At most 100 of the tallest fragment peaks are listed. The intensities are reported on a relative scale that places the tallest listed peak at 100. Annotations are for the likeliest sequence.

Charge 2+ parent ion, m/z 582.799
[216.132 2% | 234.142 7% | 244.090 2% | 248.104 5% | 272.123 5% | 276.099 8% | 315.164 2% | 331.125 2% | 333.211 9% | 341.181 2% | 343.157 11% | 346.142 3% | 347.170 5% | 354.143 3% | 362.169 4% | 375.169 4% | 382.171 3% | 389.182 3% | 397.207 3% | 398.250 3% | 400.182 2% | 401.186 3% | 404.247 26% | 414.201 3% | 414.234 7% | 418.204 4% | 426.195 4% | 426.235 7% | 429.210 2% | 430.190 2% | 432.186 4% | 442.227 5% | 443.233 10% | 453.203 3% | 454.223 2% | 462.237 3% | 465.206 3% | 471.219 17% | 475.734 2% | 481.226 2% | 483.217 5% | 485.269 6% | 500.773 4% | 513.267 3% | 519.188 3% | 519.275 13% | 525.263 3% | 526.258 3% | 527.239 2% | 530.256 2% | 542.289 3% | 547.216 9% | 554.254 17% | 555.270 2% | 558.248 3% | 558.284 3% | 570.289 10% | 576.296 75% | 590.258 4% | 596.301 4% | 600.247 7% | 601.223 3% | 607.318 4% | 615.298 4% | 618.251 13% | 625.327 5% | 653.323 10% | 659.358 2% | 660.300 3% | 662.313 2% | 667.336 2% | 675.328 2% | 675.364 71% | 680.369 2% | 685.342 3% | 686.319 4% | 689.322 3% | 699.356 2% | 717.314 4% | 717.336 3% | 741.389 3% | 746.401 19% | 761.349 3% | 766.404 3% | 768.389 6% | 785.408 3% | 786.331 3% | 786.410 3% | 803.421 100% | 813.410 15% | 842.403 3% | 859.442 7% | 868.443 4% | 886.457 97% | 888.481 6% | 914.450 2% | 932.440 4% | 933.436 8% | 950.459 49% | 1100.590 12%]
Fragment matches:
234.142 y2
333.211 y3
404.247 y4
519.275 y5
576.296 y6
675.364 y7
746.401 y8
803.421 y9
950.459 y10
475.734 y10(2+)
362.169 b3
761.349 b8
216.132 y2-H2O
558.284 y6-H2O
785.408 y9-H2O
886.457 y10-CH4SO
932.440 y10-H2O
933.436 y10-NH3
401.186 b4-H2O
426.235 b5-CH4SO
768.389 b9-CH4SO
244.090 internal GDA
272.123 internal VGD
276.099 internal M[Oxidation]GA
343.157 internal AVGD
375.169 internal M[Oxidation]GAV
389.182 internal IM[Oxidation]GA
786.410 y9-H2O 13C
Sequences that fit:
* TIM[Oxidation]GAVGDAVSK, 99%
Chemical formula: C48H85N13O18S
Calculated mass: 1163.5856 Da
Bonds covered: 9 of 11
Neutral mass: 1163.583 Da

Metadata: Enzyme: trypsin. Data were collected on timsTOF Pro.